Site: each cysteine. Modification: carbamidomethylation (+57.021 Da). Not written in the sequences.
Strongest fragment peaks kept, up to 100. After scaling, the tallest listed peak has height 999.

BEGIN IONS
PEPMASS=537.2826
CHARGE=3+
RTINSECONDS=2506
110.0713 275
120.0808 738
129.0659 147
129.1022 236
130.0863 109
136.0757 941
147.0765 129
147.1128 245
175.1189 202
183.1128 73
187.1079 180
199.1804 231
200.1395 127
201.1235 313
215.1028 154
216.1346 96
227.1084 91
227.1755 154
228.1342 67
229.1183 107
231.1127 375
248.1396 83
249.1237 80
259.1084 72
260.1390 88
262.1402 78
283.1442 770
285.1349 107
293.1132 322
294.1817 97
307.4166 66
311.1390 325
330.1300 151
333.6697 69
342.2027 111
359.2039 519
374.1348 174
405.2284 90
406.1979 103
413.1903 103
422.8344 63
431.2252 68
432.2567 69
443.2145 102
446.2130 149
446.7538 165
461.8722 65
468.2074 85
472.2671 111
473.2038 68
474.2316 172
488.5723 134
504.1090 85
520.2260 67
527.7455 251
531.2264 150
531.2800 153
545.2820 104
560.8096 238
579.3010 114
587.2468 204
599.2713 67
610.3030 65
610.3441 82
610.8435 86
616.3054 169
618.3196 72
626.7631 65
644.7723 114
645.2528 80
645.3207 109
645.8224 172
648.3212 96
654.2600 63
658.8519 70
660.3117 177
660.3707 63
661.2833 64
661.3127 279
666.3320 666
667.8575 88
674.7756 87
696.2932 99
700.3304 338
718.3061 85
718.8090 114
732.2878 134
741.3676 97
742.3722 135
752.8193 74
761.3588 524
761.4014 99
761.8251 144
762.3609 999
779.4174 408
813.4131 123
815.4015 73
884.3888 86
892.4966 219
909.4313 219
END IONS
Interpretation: QFDVDILISGHTHK (confident)
Modified residues: none
Chemical formula: C72H112N20O22
Calculated monoisotopic mass: 1608.8260 Da
Precursor mass error: -0.0 ppm
Intensity explained: 32%
Cleavages seen: 8 of 13
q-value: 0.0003
Species: Homo sapiens
Neutral mass: 1608.826 Da
Order not fixed by the main ion series: Q1-F2, D5-I6, G10-H13
Peaks accounted for: 120.0808 (imm(F)); 666.3320 (y6); 779.4174 (y7); 700.3304 (b6-H2O); 110.0713 (imm(H)); 147.1128 (y1); 560.8096 (y10++); 129.1022 (y1-H2O); 892.4966 (y8); 587.2468 (b5-H2O); 374.1348 (b3-NH3); 446.7538 (y8++); 531.2800 (parent-H2O+++); 330.1300 (int. DVD); 813.4131 (b7-H2O); 579.3010 (y5); 342.2027 (int. DIL); 130.0863 (y1-NH3); 443.2145 (int. DVDI); 761.4014 (y7-H2O); 648.3212 (y6-H2O); 667.8575 (y12++); 610.8435 (y11++ M+1); 248.1396 (a2); 610.3441 (y11++); 259.1084 (b2-NH3); 658.8519 (y12-H2O++); 333.6697 (y6++); 473.2038 (b4-NH3)
Apparently also in the isolation window: YFTWDPSR, 2+, precursor 536.25. Ions: 175.1189 (y1); 311.1390 (b2); 359.2039 (y3); 474.2316 (y4); 660.3117 (y5); 761.3588 (y6)

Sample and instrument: This sample is of Homo sapiens origin. Proteolytic enzyme: trypsin. Instrument = Orbitrap Exploris 480; fragmentation = HCD.